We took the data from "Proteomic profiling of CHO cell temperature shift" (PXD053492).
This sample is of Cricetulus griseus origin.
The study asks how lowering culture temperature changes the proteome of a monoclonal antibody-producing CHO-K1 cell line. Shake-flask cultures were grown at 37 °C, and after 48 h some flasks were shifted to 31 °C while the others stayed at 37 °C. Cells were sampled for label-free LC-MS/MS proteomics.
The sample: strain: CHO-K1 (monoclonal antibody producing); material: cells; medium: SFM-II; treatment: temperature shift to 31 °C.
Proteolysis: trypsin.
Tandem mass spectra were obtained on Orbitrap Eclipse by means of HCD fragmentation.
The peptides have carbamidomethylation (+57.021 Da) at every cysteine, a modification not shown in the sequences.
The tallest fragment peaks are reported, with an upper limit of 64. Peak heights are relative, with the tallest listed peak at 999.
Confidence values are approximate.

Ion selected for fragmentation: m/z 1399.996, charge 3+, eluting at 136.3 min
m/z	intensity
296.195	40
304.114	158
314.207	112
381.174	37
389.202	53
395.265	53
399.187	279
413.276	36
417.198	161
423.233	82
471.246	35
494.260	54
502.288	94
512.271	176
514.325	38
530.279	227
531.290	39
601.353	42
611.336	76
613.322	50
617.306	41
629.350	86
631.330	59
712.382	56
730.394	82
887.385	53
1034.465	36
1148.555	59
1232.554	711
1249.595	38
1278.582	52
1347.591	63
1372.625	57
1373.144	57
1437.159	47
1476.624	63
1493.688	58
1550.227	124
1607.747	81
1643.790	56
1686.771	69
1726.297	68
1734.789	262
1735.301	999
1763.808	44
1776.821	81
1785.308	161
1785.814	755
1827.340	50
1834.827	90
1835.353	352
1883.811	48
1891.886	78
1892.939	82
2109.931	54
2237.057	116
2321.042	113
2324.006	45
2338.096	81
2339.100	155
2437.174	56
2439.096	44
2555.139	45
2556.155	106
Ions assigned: 423.23 -> y3; 887.39 -> y7; 1034.47 -> y8; 1232.55 -> y10; 1347.59 -> y11; 1476.62 -> y12; 2321.04 -> y19; 2555.14 -> y21; 1734.79 -> y30++; 1785.31 -> y31++; 1834.83 -> y32++; 304.11 -> b3; 417.20 -> b4; 530.28 -> b5; 629.35 -> b6; 730.39 -> b7; 1726.30 -> y30-NH3++; 1776.82 -> y31-NH3++; 399.19 -> b4-H2O; 512.27 -> b5-H2O; 611.34 -> b6-H2O; 712.38 -> b7-H2O; 389.20 -> a4; 502.29 -> a5; 601.35 -> a6; 296.20 -> SLL-H2O internal; 314.21 -> SLL internal; 413.28 -> SLLV internal; 471.25 -> DILE internal; 1735.30 -> y30++ isotope; 2556.16 -> y21 isotope
Best match: SESLLVTPSADILETSPHPDILCFVEDPTFGYEDFTR
Match confidence: probable, 90%
PTMs: only the fixed ones | Molecular formula: C188H281N43O64S | Share of listed intensity explained: 61% | Protein match: Sestrin-2 isoform X1 (Sesn2, A0A9J7FAJ4) | Protein positions: 293-329 | Organism: Cricetulus griseus | Precursor neutral mass: 4196.966 Da